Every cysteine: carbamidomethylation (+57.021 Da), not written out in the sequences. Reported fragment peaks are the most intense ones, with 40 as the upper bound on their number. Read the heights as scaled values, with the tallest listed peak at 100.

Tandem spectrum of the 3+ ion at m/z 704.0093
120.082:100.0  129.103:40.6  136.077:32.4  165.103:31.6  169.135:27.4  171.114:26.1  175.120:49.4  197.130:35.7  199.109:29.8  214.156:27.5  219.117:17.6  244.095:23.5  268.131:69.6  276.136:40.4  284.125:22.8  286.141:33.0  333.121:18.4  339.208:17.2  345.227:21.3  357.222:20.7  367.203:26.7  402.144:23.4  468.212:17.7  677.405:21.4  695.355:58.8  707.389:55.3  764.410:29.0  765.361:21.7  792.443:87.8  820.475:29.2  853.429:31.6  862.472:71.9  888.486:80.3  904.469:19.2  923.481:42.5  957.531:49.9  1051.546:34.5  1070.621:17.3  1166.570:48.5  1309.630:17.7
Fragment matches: 1051.546 [y9] | 1309.630 [y11] | 853.429 [y15 2+] | 276.136 [b2] | 129.103 [y1-H2O] | 120.082 [imm(F)]
Top hit: FQEPGEIEEDFAQVDTKK, probability 60%; or something else, probability 40%

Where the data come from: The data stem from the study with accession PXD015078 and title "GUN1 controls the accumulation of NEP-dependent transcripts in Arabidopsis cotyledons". Species sampled: Arabidopsis thaliana. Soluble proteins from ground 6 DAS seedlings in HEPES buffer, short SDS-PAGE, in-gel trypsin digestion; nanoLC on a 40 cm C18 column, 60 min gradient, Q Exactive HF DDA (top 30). Sample conditions: strain: Col-0; genotype: wild type; material: seedlings (cotyledons); treatment: lincomycin; time: 6 days after sowing; extract: soluble protein fraction. The digestion used trypsin.